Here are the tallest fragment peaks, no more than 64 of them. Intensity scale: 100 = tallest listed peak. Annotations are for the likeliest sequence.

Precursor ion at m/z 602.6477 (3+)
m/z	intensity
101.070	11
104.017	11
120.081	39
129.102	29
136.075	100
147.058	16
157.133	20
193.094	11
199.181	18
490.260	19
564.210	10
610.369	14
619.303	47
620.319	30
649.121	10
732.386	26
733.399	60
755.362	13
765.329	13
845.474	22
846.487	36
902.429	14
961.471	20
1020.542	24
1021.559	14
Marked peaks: 490.260 [y_4] | 619.303 [y_5 +E] | 732.386 [y_6 +I] | 845.474 [y_7 +L] | 765.329 [b_6] | 961.471 [b_8 +PV] | 136.075 [immonium Y]
Leading candidate: TKNEEYPVLIEVSER
Probability: 90%
Next best: none
Modifications: none
Elemental formula: C79H128N20O28
Calculated mass: 1804.9207 Da
Precursor error: +0.3 ppm
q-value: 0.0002
Protein: Aconitate hydratase (CPZ25_009785, A0A4P9C822)
Position in protein: 608-622
Protein's organism: Eubacterium maltosivorans

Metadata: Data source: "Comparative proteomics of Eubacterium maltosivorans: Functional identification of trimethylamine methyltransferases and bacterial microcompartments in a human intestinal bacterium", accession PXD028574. The sample comes from Eubacterium maltosivorans. Conditions of this sample: material: cells; medium: basal medium with 2.5 g/L peptone and 2.5 g/L yeast extract; time: late exponential phase. Protease for the digest: trypsin. Data were collected with HCD fragmentation on Orbitrap Exploris 480.